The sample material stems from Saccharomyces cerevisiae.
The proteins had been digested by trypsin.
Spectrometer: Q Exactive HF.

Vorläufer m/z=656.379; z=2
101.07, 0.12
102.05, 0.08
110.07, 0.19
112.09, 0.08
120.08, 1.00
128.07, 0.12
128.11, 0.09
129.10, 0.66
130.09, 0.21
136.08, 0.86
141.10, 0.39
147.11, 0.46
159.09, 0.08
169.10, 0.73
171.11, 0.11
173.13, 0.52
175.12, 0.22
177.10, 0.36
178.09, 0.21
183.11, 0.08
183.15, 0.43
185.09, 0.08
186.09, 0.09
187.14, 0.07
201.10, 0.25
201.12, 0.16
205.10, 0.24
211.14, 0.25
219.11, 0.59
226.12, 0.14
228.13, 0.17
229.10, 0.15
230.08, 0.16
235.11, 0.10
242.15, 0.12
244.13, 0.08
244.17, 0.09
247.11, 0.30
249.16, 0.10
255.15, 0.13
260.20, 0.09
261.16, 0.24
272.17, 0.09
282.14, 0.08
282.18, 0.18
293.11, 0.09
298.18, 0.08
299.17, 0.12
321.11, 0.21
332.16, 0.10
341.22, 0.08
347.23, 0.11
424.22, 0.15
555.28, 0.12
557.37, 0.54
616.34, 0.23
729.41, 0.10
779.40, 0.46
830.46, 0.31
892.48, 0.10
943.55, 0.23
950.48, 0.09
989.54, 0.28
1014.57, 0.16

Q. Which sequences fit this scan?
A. TVPALTGDPLSIK 99%

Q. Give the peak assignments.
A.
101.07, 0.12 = unknown
102.05, 0.08 = unknown
110.07, 0.19 = unknown
112.09, 0.08 = unknown
120.08, 1.00 = unknown
128.07, 0.12 = unknown
128.11, 0.09 = unknown
129.10, 0.66 = y1-H2O
130.09, 0.21 = y1-NH3
136.08, 0.86 = unknown
141.10, 0.39 = unknown
147.11, 0.46 = y1
159.09, 0.08 = unknown
169.10, 0.73 = unknown
171.11, 0.11 = unknown
173.13, 0.52 = a2
175.12, 0.22 = unknown
177.10, 0.36 = unknown
178.09, 0.21 = unknown
183.11, 0.08 = b2-H2O
183.15, 0.43 = unknown
185.09, 0.08 = unknown
186.09, 0.09 = unknown
187.14, 0.07 = unknown
201.10, 0.25 = unknown
201.12, 0.16 = b2
205.10, 0.24 = unknown
211.14, 0.25 = unknown
219.11, 0.59 = unknown
226.12, 0.14 = unknown
228.13, 0.17 = unknown
229.10, 0.15 = unknown
230.08, 0.16 = unknown
235.11, 0.10 = unknown
242.15, 0.12 = unknown
244.13, 0.08 = unknown
244.17, 0.09 = unknown
247.11, 0.30 = unknown
249.16, 0.10 = unknown
255.15, 0.13 = unknown
260.20, 0.09 = y2
261.16, 0.24 = unknown
272.17, 0.09 = unknown
282.14, 0.08 = unknown
282.18, 0.18 = int. PAL
293.11, 0.09 = unknown
298.18, 0.08 = b3
299.17, 0.12 = unknown
321.11, 0.21 = unknown
332.16, 0.10 = unknown
341.22, 0.08 = unknown
347.23, 0.11 = y3
424.22, 0.15 = unknown
555.28, 0.12 = int. PALTGD
557.37, 0.54 = y5
616.34, 0.23 = unknown
729.41, 0.10 = y7
779.40, 0.46 = unknown
830.46, 0.31 = y8
892.48, 0.10 = unknown
943.55, 0.23 = y9
950.48, 0.09 = unknown
989.54, 0.28 = unknown
1014.57, 0.16 = unknown

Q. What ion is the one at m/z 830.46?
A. You are looking at y8 at m/z 830.46, which corresponds to the last 8 residues (TGDPLSIK), charge 1+.

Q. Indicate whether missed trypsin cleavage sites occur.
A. The peptide contains none.